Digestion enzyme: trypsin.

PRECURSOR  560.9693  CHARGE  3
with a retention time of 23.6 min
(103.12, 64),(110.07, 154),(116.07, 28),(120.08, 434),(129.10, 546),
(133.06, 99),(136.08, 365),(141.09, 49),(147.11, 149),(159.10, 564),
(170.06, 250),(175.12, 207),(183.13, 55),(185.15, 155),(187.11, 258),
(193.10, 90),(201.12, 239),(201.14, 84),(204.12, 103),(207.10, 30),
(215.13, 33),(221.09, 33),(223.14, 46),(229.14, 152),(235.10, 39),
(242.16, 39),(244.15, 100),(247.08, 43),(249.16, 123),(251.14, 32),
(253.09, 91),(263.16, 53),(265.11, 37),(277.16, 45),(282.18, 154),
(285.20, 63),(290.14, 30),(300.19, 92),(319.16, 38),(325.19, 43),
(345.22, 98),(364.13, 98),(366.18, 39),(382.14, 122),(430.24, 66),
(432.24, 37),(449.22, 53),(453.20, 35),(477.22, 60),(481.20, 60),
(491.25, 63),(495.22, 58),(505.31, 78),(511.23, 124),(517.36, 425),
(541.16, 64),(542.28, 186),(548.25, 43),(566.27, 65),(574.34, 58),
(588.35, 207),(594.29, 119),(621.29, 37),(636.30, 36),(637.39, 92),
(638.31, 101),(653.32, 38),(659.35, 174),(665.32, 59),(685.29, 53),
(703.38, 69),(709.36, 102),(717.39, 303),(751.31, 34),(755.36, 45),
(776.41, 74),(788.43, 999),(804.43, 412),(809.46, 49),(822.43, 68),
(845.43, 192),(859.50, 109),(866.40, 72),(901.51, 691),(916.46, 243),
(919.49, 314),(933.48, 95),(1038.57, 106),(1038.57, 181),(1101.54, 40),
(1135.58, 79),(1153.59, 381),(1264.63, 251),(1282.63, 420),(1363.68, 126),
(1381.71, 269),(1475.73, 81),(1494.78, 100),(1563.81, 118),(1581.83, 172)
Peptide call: VSLVEDHIAEGSVAVR (secure)
Modified residues: none | Molecular formula: C72H121N21O25 | Mass error: +1.1 ppm | Matched intensity: 38% | Bonds covered: 11 of 15 | Precursor neutral mass: 1679.886 Da | Residues whose order the peaks leave open: G11-V15
Fragment ions: [(110.07, "Imm-H"), (175.12, "y(1)+"), (187.11, "b(2)+"), (282.18, "b(3)-H2O+"), (364.13, "internal-EDH-H2O"), (366.18, "internal-DHI"), (382.14, "internal-EDH"), (481.20, "internal-VEDH"), (495.22, "internal-EDHI"), (588.35, "y(6)+"), (717.39, "y(7)+"), (788.43, "y(8)+"), (901.51, "y(9)+"), (1038.57, "y(10)+"), (1135.58, "y(11)-H2O+"), (1153.59, "y(11)+"), (1264.63, "y(12)-H2O+"), (1282.63, "y(12)+"), (1363.68, "y(13)-H2O+"), (1381.71, "y(13)+"), (1494.78, "y(14)+"), (1563.81, "y(15)-H2O+"), (1581.83, "y(15)+")]